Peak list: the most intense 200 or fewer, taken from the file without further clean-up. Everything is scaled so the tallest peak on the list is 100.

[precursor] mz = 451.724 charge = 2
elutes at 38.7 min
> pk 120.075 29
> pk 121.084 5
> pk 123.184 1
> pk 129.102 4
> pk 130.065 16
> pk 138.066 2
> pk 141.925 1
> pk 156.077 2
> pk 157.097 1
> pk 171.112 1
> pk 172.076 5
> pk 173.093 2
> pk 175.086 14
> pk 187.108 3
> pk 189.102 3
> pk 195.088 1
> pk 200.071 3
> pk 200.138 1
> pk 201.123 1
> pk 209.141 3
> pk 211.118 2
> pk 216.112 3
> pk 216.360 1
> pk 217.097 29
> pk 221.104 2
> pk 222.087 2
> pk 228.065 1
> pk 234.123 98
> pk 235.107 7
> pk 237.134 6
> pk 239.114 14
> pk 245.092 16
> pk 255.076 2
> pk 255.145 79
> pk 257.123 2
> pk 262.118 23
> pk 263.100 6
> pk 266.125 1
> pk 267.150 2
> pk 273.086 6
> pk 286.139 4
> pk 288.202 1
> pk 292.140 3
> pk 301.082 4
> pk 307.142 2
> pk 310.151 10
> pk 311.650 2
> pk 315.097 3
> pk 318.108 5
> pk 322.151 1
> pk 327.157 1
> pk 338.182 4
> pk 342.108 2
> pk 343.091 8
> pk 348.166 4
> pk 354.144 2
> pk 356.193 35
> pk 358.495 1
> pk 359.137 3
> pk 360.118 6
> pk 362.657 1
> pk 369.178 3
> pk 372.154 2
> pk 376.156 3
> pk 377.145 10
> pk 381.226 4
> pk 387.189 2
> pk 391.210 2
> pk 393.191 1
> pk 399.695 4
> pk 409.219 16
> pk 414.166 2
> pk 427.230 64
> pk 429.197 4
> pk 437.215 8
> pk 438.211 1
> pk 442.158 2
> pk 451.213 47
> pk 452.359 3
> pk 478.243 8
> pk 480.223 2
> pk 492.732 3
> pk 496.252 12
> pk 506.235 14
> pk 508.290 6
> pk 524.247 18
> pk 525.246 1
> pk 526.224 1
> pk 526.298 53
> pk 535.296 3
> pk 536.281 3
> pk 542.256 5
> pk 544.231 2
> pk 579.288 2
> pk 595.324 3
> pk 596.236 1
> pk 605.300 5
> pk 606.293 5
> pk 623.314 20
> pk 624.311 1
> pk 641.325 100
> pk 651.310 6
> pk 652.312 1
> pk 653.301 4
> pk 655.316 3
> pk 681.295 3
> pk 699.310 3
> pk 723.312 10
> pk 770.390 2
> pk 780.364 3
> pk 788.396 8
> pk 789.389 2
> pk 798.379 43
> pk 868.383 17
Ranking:
- NFDVATHV	0.99
PTMs: none
Chemical formula: C40H59N11O13
Monoisotopic mass: 901.4294 Da
Explained intensity: 57%
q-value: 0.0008
From protein: Iduronate 2-sulfatase (IDS, P22304)
Peak annotations: 171.112 int. VA; 173.093 int. AT; 211.118 int. TH-CO; 221.104 int. TH-H2O; 234.123 a2; 235.107 int. FD-CO; 237.134 y2-H2O; 239.114 int. TH; 245.092 b2-NH3; 255.145 y2; 262.118 b2; 263.100 int. FD; 286.139 int. DVA; 292.140 int. ATH-H2O; 310.151 int. ATH; 338.182 y3-H2O; 356.193 y3; 359.137 b3-H2O; 360.118 b3-NH3; 377.145 b3; 387.189 int. DVAT; 409.219 y4-H2O; 427.230 y4; 508.290 y5-H2O; 526.298 y5; 623.314 y6-H2O; 641.325 y6; 770.390 y7-H2O; 788.396 y7

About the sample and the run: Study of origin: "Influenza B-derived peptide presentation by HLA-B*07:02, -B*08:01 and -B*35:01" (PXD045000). Sample organism: Homo sapiens. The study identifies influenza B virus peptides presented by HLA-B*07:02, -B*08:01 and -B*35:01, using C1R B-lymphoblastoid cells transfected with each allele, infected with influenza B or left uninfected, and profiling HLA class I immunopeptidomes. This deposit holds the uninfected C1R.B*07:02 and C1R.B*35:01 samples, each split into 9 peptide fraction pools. The sample: strain: C1R.B*35:01; material: B-lymphoblastoid cells; genotype: transfected with HLA-B*35:01; treatment: uninfected; extract: HLA class I peptides immunopurified with W6/32 antibody; fraction: pool 5. The experiment did not involve protease digestion of the sample. Instrument of acquisition: Q Exactive.